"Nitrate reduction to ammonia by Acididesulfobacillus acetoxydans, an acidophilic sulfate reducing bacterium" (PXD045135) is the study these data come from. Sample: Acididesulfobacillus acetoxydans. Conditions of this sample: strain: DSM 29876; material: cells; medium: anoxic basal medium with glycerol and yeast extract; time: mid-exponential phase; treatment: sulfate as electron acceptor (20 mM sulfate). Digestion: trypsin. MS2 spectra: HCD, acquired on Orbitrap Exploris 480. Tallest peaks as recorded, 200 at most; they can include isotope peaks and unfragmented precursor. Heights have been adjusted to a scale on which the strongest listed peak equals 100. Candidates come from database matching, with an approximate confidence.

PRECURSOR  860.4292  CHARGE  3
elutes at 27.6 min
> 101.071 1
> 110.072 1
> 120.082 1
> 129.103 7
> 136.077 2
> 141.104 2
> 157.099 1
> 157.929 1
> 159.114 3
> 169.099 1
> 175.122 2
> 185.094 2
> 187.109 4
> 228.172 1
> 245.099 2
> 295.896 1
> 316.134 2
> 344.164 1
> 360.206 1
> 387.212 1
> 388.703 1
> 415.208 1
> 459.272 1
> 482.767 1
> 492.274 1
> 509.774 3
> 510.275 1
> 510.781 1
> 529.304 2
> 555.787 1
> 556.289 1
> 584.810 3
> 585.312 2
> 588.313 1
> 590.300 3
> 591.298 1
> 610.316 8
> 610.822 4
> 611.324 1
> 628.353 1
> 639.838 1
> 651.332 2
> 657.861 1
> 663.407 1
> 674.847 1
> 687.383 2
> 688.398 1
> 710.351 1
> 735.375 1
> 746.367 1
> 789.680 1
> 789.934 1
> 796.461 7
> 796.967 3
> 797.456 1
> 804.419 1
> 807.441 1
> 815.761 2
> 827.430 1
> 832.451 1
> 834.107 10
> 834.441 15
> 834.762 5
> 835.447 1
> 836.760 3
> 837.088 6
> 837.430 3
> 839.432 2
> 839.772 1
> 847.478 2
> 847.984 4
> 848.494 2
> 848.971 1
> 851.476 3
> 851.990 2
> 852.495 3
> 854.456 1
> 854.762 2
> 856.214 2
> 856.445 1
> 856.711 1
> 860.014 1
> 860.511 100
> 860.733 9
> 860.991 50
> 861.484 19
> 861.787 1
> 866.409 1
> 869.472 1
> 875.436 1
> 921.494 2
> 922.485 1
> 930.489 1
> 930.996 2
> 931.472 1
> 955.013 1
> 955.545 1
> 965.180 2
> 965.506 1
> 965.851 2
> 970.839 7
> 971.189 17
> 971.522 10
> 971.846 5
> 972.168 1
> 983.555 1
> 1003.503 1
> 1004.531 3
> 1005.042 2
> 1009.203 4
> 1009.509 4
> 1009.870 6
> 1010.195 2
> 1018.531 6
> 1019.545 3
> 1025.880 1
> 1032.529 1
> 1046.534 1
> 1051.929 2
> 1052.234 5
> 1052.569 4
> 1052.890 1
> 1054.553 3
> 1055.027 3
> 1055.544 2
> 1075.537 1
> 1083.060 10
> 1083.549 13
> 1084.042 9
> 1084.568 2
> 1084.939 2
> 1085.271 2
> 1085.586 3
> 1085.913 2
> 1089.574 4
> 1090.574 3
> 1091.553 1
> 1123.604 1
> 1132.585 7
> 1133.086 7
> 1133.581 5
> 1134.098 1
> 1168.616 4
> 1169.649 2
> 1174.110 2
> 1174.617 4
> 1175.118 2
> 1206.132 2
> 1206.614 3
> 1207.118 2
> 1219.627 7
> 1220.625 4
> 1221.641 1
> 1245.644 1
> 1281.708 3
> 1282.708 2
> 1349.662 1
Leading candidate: APM(ox)VGTFYRAPAPDAPSFVEVGQR
Posterior probability: 0.99
Not ruled out: n/a
PTMs: oxidation on M3
Formula: C116H175N31O34S
Explained intensity: 16%
Bond coverage: 16 of 23
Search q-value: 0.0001
Species: Acididesulfobacillus acetoxydans
Peaks accounted for: 175.122 is y1+ | 360.206 is y3+ | 459.272 is y4+ | 588.313 is y5+ | 687.383 is y6+ | 921.494 is y8+ | 1018.531 is y9+ | 509.774 is y9++ | 1089.574 is y10+ | 651.332 is y12++ | 735.375 is y14++ | 930.489 is y17++ | 1054.553 is y19++ | 1083.060 is y20++ | 1132.585 is y21++ | 836.760 is y23+++ | 169.099 is b2+ | 316.134 is b3+ | 415.208 is b4+ | 555.787 is b10++ | 1123.604 is y21-H2O++ | 1245.644 is y23-H2O++ | 141.104 is a2+ | 387.212 is a4+ | 854.762 is prec-NH3+++ | 101.071 is immonium Q | 120.082 is immonium F | 136.077 is immonium Y | 510.275 is y9++ isotope | 510.781 is y9++ 2nd isotope | 556.289 is b10++ isotope | 837.088 is y23+++ isotope | 837.430 is y23+++ 2nd isotope | 930.996 is y17++ isotope | 1090.574 is y10+ isotope | 1133.086 is y21++ isotope | 1133.581 is y21++ 2nd isotope